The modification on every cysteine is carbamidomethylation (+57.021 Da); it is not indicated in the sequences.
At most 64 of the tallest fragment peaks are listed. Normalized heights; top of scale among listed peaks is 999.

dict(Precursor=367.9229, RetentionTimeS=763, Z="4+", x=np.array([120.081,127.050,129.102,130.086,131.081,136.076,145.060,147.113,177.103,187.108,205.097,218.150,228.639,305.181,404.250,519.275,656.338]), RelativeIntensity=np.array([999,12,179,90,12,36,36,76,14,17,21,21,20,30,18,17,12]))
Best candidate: FGSDDKYHDVSAK
How sure: 0.99
Alternatives: none
Backbone bonds with an ion: 7 of 12; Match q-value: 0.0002; Neutral mass: 1467.662 Da
Peak identities: 147.11 -> y1, 218.15 -> y2, 305.18 -> y3, 404.25 -> y4, 519.28 -> y5, 656.34 -> y6, 205.10 -> b2, 129.10 -> y1-H2O, 130.09 -> y1-NH3, 177.10 -> a2, 127.05 -> int. GS-H2O, 145.06 -> int. GS, 187.11 -> int. VS, 120.08 -> F immonium, 136.08 -> Y immonium

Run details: Digest: trypsin. The measurements used Q Exactive HF as the mass spectrometer and HCD for fragmentation.